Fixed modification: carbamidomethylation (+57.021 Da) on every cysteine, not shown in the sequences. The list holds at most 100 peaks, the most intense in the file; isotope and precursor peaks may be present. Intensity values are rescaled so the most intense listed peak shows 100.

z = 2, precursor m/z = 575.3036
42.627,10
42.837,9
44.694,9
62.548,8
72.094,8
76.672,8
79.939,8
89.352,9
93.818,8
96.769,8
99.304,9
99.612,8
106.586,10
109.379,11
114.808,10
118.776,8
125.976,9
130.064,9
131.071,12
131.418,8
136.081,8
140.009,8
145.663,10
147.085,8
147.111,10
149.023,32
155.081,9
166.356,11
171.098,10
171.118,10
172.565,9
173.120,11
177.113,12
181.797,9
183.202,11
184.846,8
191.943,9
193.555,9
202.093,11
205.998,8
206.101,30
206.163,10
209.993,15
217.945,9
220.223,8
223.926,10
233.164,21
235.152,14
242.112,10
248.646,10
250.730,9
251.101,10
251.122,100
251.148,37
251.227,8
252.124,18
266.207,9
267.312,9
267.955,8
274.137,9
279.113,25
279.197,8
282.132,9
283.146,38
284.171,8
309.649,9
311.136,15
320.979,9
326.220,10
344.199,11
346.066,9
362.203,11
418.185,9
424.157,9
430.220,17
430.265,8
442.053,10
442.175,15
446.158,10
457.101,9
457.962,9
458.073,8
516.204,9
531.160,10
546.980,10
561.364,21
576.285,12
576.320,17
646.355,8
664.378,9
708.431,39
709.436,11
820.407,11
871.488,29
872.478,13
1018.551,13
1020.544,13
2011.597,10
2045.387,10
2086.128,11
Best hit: MFYFLTLSK
Chance of being right: 99%
Elemental formula: C57H84N10O13S
Calculated monoisotopic mass: 1148.5940 Da
Error: -1.2 ppm
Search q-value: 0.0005
Protein: Uncharacterized protein (CHLRE_16g667750v5, A8ISK2)
Position in protein: 1-9
Taxon: Chlamydomonas reinhardtii
Precursor neutral mass: 1148.593 Da
Order not shown by the fragments: L5-S8
Matched peaks:
y1 147.111
y5 561.364
y6 708.431
y7 871.488
y8 1018.551
b2 279.113
b3 442.175
y4-H2O 430.265
b3-H2O 424.157
a2 251.122
FLT internal 362.203
a2 13C 252.124
y6 13C 709.436

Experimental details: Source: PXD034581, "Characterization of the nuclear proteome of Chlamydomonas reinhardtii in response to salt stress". The sample is from Chlamydomonas reinhardtii. For digestion, trypsin was used. Source instrument: maXis.